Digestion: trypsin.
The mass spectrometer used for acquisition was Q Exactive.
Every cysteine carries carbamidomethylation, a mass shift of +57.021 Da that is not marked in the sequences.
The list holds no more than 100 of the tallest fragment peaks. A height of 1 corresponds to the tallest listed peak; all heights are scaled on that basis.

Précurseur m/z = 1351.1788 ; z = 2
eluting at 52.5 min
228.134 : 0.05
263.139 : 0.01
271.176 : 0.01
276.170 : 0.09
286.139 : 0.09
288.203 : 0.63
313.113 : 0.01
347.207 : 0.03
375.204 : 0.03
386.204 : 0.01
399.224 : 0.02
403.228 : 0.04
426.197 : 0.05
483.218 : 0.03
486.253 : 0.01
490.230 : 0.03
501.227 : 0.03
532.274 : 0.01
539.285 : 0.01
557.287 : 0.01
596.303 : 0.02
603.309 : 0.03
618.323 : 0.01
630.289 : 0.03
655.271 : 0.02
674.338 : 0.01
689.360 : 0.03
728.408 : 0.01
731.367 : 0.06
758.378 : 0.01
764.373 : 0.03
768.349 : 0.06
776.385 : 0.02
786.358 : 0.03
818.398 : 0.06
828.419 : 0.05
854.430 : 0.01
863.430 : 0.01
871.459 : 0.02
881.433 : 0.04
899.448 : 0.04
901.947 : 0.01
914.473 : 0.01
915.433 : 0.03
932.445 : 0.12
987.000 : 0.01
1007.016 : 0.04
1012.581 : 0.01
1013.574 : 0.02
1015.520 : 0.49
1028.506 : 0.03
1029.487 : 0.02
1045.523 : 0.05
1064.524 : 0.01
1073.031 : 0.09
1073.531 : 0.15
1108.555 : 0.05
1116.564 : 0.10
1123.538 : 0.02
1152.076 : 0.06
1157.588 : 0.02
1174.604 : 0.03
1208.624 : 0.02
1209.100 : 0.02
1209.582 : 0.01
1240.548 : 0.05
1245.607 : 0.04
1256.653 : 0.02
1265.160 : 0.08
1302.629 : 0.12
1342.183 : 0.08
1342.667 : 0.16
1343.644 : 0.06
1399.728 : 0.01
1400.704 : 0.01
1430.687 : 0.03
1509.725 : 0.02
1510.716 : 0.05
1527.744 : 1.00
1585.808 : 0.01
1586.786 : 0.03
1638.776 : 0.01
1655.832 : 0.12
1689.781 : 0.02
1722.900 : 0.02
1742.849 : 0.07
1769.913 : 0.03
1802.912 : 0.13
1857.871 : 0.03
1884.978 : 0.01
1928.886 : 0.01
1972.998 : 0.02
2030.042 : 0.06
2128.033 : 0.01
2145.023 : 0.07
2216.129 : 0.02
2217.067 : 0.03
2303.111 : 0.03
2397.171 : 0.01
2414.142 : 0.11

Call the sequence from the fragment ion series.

Precursor record: m/z 1351.1788 | charge 2+ | neutral mass 2700.343 Da.

y series, read from the C-terminus, starting from water plus a proton (19.018):
y2 288.203: +269.185 = a gap that fits L/I + R (order open)
y3 403.228: +115.025 = D
y4 532.274: +129.046 = E
y5 603.309: +71.035 = A
y6 674.338: +71.029 = A
y7 731.367: +57.029 = G
y8 818.398: +87.031 = S
y9 932.445: +114.047 = N
y10 1045.523: +113.078 = L/I
y11 1116.564: +71.041 = A
y12 1245.607: +129.043 = E
y13 1302.629: +57.022 = G
y14 1430.687: +128.058 = Q
y15 1527.744: +97.057 = P
y16 1655.832: +128.088 = K
y17 1802.912: +147.080 = F
y19 1972.998: +170.086 = a gap that fits A + V, or G + L/I (order open)
y? 2303.111: +330.113 = a gap (residues unknown)
Subtract the last y ion from the whole peptide (MH+): 398.24 = a gap (residues unknown)

Start at 1.007 (a proton) and follow the b series from the N-terminus:
b? 286.139: +285.132 = a gap that fits E + R, or V + W (order open)
b? 399.224: +113.085 = L/I
b? 486.253: +87.029 = S
b? 557.287: +71.034 = A
b? 786.358: +229.071 = a gap that fits D + N (order open)
b? 899.448: +113.090 = L/I
b? 1174.604: +275.156 = a gap that fits F + K (order open)
b? 1399.728: +225.124 = a gap that fits P + Q (order open)
b? 1585.808: +186.080 = a gap that fits W, or A + D, or E + G (order open)
b? 1769.913: +184.105 = a gap that fits A + L/I (order open)
b? 2414.142: +644.229 = a gap (residues unknown)
From the end of the b ladder to the whole peptide (MH+, less water): 269.20 = a gap that fits L/I + R (order open)

Across the two ladders, b 557.287 to the complement of y 1972.998: 172.07 = a gap that fits A + T (order open)
Across the two ladders, b 786.358 to the complement of y 1972.998: 57.00 = G

Sequence with mass gaps: <gap 285.132>LSA<gap 172.07>GLFKPQGEALNSGAAED<gap 269.185>. Leu and Ile weigh the same, so both are written L.

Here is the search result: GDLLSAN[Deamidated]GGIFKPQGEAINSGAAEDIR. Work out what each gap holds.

285.132 = GDL (calculated 285.132)
172.07 = N[Deamidated]G (calculated 172.048)
269.185 = IR (calculated 269.185)
Total: 2700.335 Da calculated, 2700.343 Da from the precursor.

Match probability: 99%
Peak assignments:
* 1527.744 = y15
* 288.203 = y2
* 1015.520 = y20 2+
* 1342.667 = p-NH3 2+
* 1073.531 = y21 2+ isotope
* 1802.912 = y17
* 1655.832 = y16
* 1302.629 = y13
* 932.445 = y9
* 2414.142 = b25
* 1116.564 = y11
* 1073.031 = y21 2+
* 286.139 = b3
* 276.170 = FK internal
* 1342.183 = p-H2O 2+
* 1265.160 = y25 2+
* 2145.023 = y21
* 818.398 = y8
* 1152.076 = y23 2+
* 2030.042 = y20
* 731.367 = y7
* 768.349 = b9-H2O
* 1108.555 = y22 2+
* 228.134 = IN internal
* 1045.523 = y10
* 828.419 = y16 2+
* 1510.716 = y15-NH3
* 1007.016 = y20-NH3 2+
* 403.228 = y3
* 881.433 = b10-H2O
* 899.448 = b10
* 1245.607 = y12
* 764.373 = y15 2+
* 483.218 = PQGEA internal
* 786.358 = b9
* 603.309 = y5
* 1028.506 = b11-H2O
* 2303.111 = y23
* 1174.604 = b12
* 1430.687 = y14
* 1769.913 = b18
* 915.433 = y9-NH3
* 375.204 = GGIF internal
* 1509.725 = y15-H2O
* 1208.624 = y24 2+
* 399.224 = b4
* 1972.998 = y19
* 1157.588 = b12-NH3
* 1256.653 = y25-NH3 2+
* 596.303 = PQGEAI internal
* 1029.487 = b11-NH3
* 2216.129 = y22
* 1064.524 = y21-NH3 2+
* 1585.808 = b16
* 901.947 = y17 2+
* 486.253 = b5
* 1399.728 = b14
* 674.338 = y6
* 386.204 = y3-NH3
* 1638.776 = y16-NH3
* 557.287 = b6
* 532.274 = y4
* 271.176 = y2-NH3
* 2128.033 = y21-NH3
* 539.285 = b6-H2O
* 987.000 = y19 2+